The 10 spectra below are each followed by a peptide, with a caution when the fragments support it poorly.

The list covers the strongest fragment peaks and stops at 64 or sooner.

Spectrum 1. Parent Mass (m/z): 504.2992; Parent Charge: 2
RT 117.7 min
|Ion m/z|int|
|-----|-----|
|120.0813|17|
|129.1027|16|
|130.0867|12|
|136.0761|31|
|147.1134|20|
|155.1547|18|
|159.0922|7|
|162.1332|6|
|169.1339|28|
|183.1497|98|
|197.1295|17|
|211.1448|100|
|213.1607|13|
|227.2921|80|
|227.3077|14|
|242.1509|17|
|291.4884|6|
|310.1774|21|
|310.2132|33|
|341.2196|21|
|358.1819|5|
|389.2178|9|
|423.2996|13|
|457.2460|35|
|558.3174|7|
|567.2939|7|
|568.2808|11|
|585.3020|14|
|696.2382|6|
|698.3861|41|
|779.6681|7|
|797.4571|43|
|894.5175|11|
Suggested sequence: IPVAIEHTK (0.50); IPVIAEHTK (0.15)
These differ by one swap of neighbours.
Observed mass: 1006.584 Da
Peaks accounted for (top candidate):
- y1, 147.1134
- y6, 698.3861
- y7, 797.4571
- y8, 894.5175
- b2, 211.1448
- b3, 310.2132
- y1-H2O, 129.1027
- y1-NH3, 130.0867
- a2, 183.1497
- int PV-CO, 169.1339
- int PV, 197.1295

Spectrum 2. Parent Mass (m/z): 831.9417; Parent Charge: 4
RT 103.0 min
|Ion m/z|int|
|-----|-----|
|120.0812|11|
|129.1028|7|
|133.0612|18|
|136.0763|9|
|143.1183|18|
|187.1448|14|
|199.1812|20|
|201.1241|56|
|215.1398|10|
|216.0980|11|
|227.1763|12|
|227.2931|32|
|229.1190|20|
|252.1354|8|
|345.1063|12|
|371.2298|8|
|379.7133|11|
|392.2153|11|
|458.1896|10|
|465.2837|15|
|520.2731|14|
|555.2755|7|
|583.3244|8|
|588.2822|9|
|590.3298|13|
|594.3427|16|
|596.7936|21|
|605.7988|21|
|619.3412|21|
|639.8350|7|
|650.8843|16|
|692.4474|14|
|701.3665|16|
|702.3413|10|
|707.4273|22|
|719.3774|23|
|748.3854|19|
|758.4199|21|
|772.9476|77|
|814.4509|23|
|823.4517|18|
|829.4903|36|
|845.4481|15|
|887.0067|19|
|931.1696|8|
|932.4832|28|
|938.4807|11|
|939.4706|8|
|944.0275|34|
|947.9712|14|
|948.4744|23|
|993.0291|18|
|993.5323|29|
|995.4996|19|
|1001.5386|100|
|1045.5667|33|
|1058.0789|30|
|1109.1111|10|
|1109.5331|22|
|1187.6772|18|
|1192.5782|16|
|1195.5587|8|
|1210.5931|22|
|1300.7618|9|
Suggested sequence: unassigned
Observed mass: 3323.738 Da

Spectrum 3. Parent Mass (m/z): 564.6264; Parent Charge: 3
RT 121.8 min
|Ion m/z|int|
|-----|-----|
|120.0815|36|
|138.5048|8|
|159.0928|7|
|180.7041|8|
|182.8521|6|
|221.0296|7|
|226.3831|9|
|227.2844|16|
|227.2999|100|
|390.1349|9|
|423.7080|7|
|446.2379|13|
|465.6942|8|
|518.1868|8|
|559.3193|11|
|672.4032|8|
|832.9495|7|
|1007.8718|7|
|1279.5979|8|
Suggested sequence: EQMEEILFLLSPSR (0.90)
Mods: none | Monoisotopic mass: 1690.8600 Da | Precursor mass error: -1.6 ppm | Explained intensity: 30% | Bond coverage: 4 of 13 | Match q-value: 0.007 | Observed mass: 1690.857 Da | Residues the ladder does not order: E1-E4, E5-F8, S11-R14
Peaks accounted for:
- y4, 446.2379
- y5, 559.3193
- y6, 672.4032
- b4, 518.1868
- int MEE, 390.1349
- immonium F, 120.0815

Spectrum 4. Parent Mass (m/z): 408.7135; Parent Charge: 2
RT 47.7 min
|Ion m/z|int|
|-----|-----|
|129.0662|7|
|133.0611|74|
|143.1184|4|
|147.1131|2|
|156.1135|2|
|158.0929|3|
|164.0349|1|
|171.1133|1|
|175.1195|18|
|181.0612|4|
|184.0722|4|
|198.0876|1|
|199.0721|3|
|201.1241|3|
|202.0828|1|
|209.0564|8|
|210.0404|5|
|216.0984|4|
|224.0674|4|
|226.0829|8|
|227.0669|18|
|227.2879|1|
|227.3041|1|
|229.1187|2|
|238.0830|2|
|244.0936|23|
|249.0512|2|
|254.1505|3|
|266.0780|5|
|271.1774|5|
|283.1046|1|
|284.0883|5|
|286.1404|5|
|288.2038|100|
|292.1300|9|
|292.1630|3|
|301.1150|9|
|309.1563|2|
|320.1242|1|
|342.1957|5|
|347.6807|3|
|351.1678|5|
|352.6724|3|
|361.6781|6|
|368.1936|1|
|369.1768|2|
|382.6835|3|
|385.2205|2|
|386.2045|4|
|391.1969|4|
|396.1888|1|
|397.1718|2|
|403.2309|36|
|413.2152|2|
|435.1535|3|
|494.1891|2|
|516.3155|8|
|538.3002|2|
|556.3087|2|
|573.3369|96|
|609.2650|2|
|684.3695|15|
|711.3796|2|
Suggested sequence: DQGLVER (0.75)
Observed mass: 815.412 Da
Peaks accounted for:
- y1, 175.1195
- y3, 403.2309
- y4, 516.3155
- y5, 573.3369
- b2, 244.0936
- b3, 301.1150
- y1-NH3, 158.0929
- y3-H2O, 385.2205
- y3-NH3, 386.2045
- y5-NH3, 556.3087
- y6-NH3, 684.3695
- y6-H2O++, 342.1957
- b2-H2O, 226.0829
- b2-NH3, 227.0669
- b3-H2O, 283.1046
- b3-NH3, 284.0883
- b4-H2O, 396.1888
- b4-NH3, 397.1718
- a2, 216.0984
- int GL-CO, 143.1184
- int GL, 171.1133
- int VE-CO, 201.1241
- int VE, 229.1187

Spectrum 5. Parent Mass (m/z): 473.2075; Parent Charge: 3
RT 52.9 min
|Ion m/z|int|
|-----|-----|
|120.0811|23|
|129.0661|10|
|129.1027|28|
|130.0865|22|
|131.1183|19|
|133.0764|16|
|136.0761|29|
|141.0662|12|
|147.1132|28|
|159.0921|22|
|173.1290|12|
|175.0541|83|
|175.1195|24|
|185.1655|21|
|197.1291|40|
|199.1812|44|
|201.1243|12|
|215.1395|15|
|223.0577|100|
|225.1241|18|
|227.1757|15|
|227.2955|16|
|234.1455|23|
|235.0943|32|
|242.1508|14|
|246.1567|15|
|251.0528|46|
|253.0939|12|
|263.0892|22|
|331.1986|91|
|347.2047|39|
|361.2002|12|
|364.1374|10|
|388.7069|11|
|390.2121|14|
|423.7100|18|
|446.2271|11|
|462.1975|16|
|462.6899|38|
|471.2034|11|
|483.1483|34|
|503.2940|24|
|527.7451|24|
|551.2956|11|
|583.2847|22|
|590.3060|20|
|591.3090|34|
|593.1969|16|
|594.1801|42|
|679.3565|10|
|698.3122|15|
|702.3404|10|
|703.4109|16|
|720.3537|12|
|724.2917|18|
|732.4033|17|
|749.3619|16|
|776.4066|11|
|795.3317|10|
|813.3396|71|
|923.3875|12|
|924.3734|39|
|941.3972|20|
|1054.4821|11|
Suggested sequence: unknown
Observed mass: 1416.601 Da

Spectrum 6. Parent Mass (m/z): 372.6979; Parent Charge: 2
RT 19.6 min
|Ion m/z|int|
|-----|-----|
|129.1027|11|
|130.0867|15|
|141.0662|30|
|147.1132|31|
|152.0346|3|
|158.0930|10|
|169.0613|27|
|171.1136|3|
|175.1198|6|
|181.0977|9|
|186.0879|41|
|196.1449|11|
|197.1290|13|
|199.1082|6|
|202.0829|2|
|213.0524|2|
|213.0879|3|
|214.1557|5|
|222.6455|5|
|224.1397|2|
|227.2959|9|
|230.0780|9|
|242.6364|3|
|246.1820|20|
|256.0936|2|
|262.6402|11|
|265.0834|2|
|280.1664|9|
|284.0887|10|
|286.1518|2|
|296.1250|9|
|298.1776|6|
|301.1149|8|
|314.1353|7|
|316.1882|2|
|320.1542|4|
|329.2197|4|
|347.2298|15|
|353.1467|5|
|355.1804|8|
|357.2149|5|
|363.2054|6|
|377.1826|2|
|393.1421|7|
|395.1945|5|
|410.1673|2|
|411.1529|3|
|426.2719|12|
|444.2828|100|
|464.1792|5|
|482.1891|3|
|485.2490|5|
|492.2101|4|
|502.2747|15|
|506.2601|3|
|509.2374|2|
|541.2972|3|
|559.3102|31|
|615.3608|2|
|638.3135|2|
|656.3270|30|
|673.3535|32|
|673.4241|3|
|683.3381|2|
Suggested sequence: no confident match
Observed mass: 743.381 Da

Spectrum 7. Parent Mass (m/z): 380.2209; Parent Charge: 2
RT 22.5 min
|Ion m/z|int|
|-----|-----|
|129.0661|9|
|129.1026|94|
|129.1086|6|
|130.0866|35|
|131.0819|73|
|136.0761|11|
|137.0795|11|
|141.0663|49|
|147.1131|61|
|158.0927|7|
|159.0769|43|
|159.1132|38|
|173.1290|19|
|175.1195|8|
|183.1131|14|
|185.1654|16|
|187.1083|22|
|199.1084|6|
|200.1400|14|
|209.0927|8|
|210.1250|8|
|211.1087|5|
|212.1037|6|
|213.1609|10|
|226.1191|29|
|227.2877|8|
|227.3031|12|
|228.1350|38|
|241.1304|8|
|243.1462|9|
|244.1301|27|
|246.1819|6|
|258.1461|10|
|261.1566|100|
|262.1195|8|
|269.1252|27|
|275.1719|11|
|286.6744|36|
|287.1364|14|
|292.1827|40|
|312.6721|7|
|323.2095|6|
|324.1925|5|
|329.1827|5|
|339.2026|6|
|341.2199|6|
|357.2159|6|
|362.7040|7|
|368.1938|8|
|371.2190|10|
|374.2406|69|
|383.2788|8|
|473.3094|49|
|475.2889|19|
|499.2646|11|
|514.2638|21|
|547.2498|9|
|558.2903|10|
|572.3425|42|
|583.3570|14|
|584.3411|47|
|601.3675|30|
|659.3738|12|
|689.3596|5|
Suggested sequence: GTQVINK (0.90)
Mods: none | Monoisotopic mass: 758.4287 Da | Precursor mass error: -1.8 ppm | Explained intensity: 61% | Bond coverage: 5 of 6 | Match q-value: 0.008 | Observed mass: 758.427 Da | Residues the ladder does not order: G1-T2
Peaks accounted for:
- y1, 147.1131
- y2, 261.1566
- y3, 374.2406
- y4, 473.3094
- y5, 601.3675
- b2, 159.0769
- b3, 287.1364
- y1-H2O, 129.1026
- y1-NH3, 130.0866
- y2-H2O, 243.1462
- y2-NH3, 244.1301
- y3-NH3, 357.2159
- y5-NH3, 584.3411
- b2-H2O, 141.0663
- b3-H2O, 269.1252
- b4-H2O, 368.1938
- a2, 131.0819
- p-H2O++, 371.2190
- int VI-CO, 185.1654
- int QV-CO, 200.1400
- int VI, 213.1609
- int QV, 228.1350
- int TQV, 329.1827
- int QVI, 341.2199

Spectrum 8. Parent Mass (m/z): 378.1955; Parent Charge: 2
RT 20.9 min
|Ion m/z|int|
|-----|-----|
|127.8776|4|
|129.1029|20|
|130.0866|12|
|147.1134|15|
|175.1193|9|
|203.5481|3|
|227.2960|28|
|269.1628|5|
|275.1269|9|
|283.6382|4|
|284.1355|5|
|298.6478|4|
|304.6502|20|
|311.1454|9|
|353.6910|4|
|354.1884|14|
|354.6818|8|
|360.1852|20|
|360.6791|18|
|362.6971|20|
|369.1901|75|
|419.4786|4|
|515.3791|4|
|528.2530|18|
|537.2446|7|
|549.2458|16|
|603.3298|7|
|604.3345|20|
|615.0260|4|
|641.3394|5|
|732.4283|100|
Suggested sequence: no confident match
Observed mass: 754.376 Da

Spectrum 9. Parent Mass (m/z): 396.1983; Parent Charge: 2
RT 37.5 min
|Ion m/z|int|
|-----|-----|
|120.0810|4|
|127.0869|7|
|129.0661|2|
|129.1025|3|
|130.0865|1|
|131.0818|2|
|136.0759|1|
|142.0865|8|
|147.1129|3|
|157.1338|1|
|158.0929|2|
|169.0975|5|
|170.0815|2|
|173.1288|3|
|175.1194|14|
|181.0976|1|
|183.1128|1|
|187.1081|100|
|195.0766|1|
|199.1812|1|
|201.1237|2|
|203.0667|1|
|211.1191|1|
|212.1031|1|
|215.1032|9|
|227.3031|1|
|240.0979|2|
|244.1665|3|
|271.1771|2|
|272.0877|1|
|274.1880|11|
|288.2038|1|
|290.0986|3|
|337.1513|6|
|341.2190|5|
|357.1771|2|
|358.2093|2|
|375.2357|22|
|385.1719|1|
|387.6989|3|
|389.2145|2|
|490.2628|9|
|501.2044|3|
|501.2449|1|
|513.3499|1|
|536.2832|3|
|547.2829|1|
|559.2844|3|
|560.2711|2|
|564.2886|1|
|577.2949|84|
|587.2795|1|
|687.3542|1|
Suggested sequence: DVSDSIR (0.90)
Mods: none | Monoisotopic mass: 790.3821 Da | Precursor mass error: -0.1 ppm | Explained intensity: 73% | Bond coverage: 5 of 6 | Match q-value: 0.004 | Observed mass: 790.382 Da | Residues the ladder does not order: D1-V2
Peaks accounted for:
- y1, 175.1194
- y2, 288.2038
- y3, 375.2357
- y4, 490.2628
- y5, 577.2949
- b2, 215.1032
- y1-NH3, 158.0929
- y2-NH3, 271.1771
- y3-NH3, 358.2093
- y5-H2O, 559.2844
- y5-NH3, 560.2711
- a2, 187.1081
- int SI-CO, 173.1288
- int SI-H2O, 183.1128
- int SI, 201.1237
- int SD, 203.0667
- int SDS-H2O, 272.0877
- int SDS, 290.0986

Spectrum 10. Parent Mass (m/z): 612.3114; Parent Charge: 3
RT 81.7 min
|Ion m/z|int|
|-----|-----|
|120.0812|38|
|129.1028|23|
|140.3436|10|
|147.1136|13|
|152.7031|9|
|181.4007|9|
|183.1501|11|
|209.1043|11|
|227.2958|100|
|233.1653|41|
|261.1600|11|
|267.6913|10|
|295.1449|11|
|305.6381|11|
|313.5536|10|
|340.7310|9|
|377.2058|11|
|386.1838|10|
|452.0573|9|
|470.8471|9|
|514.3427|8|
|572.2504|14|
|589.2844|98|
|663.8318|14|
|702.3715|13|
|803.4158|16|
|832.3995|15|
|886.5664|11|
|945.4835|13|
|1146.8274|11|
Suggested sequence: unassigned
Observed mass: 1833.912 Da

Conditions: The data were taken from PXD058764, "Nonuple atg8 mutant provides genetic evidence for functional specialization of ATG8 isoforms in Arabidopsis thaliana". The sample was taken from Arabidopsis thaliana. The proteins had been digested by trypsin. Fragmentation was carried out by HCD, with Orbitrap Exploris 480 as the instrument.